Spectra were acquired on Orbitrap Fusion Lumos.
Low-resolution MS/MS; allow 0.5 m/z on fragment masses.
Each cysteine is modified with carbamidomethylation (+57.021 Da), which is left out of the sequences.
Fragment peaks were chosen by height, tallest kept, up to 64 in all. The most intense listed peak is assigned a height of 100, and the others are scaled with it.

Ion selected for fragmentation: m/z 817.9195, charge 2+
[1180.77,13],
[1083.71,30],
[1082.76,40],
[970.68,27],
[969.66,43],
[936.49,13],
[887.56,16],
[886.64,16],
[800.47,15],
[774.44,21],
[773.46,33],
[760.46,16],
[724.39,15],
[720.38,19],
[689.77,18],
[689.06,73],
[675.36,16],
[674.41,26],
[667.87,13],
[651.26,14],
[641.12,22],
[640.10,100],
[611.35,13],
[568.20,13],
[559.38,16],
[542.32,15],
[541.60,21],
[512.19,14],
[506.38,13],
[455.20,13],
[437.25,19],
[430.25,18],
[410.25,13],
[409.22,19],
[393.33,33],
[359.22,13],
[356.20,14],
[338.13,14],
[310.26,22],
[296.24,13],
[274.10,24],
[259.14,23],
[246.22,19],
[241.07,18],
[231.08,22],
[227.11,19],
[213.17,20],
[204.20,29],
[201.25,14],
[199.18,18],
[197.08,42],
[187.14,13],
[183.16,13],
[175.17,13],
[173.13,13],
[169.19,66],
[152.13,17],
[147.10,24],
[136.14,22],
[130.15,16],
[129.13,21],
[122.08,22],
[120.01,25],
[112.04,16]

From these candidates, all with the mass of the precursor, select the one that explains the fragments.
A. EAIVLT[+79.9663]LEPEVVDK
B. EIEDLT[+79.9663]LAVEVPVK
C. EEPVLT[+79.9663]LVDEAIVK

Option: C; peptide: EEPVLT[+79.9663]LVDEAIVK. Matched b and y fragment ions: 3 for A, 2 for B and 15 for C.

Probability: 0.99
Labelled peaks:
y_1-H2O+ 129.13
y_1+ 147.10
a_2+ 231.08
b_2-H2O+ 241.07
y_2+ 246.22
b_2+ 259.14
b_3-H2O+ 338.13
b_3+ 356.20
y_3+ 359.22
y_4+ 430.25
b_4-H2O+ 437.25
b_4+ 455.20
y_5+ 559.38
b_5+ 568.20
y_12-H3PO4++ 640.10
b_6-H3PO4+ 651.26
y_6+ 674.41
y_12++ 689.06
y_7+ 773.46
y_7+ isotope 774.44
y_8+ 886.64
y_9-H3PO4+ 969.66
y_9-H3PO4+ isotope 970.68
y_10-H3PO4+ 1082.76
y_10-H3PO4+ isotope 1083.71
y_10+ 1180.77